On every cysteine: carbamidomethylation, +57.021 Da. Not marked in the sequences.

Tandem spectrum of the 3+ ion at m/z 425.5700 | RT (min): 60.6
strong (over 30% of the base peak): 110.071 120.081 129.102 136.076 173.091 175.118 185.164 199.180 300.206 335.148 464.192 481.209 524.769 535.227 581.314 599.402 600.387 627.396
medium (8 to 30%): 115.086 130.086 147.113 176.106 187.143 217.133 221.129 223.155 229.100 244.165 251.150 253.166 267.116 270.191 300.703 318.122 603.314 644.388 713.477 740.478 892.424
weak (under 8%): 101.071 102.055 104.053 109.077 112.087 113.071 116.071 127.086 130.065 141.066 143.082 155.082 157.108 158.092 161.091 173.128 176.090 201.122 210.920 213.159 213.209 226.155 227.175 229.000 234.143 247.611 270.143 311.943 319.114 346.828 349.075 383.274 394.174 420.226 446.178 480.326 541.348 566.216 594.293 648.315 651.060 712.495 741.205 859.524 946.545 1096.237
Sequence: IIRPFIAECR
Chance of being right: 90%
Monoisotopic mass: 1273.6965 Da
Precursor error: -6.5 ppm
Share of listed intensity explained: 47%
Backbone bonds with an ion: 9 of 9
Source protein: RB1-inducible coiled-coil protein 1 (RB1CC1, Q8TDY2)
Protein positions: 339-348
Observed mass: 1273.688 Da
Order not shown by the fragments: none
Identified fragments: 175.12 -> y1 | 335.15 -> y2 | 464.19 -> y3 | 535.23 -> y4 | 648.32 -> y5 | 892.42 -> y7 | 524.77 -> y8++ | 581.31 -> y9++ | 227.18 -> b2 | 383.27 -> b3 | 480.33 -> b4 | 627.40 -> b5 | 740.48 -> b6 | 157.11 -> y1-H2O | 158.09 -> y1-NH3 | 318.12 -> y2-NH3 | 446.18 -> y3-H2O | 199.18 -> a2 | 599.40 -> a5 | 270.19 -> int IR | 102.06 -> immonium E | 112.09 -> immonium R-NH3 | 120.08 -> immonium F

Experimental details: The origin of the sample is Homo sapiens. Sample details: material: cultured cells; fraction: HILIC fraction 11. enzyme=trypsin. Fragmentation was done with HCD.